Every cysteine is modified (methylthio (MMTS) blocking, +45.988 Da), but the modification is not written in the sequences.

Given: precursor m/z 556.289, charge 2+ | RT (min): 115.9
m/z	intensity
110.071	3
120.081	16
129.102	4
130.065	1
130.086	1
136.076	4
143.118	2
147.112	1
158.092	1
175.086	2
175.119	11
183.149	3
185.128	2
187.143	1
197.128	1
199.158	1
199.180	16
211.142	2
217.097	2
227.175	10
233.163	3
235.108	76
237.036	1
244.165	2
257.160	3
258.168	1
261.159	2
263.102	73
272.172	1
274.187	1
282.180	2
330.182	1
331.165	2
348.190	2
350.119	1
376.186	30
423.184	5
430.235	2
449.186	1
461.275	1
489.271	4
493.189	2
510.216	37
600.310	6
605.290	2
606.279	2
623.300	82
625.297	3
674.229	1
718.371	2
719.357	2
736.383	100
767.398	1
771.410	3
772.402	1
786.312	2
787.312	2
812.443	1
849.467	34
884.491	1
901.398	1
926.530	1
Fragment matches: immonium F at 120.08, y1-NH3 at 158.09, y1 at 175.12, II-CO internal at 199.18, II internal at 227.18, FI-CO internal at 233.16, a2 at 235.11, SC internal at 237.04, y2-NH3 at 257.16, FI internal at 261.16, b2 at 263.10, y2 at 274.19, a3 at 348.19, LSC internal at 350.12, b3 at 376.19, y3 at 423.18, LSCV internal at 449.19, a4 at 461.28, b4 at 489.27, y4-NH3 at 493.19, y4 at 510.22, y5-H2O at 605.29, y5-NH3 at 606.28, y5 at 623.30, y6-H2O at 718.37, y6-NH3 at 719.36, y6 at 736.38, y7 at 849.47
Peptide call: DFIILSCVR
Estimated confidence: 0.99
Next best: nothing close
Bond coverage: 7 of 8
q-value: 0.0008

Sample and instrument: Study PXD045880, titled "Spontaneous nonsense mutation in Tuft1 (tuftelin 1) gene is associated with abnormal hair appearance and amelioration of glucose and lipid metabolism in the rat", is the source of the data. Taxonomy: Rattus norvegicus. The sample: strain: BXH6 recombinant inbred; material: liver; genotype: wild type. enzyme=trypsin. The peptide ions were fragmented by HCD; the mass spectrometer was Orbitrap Exploris 480.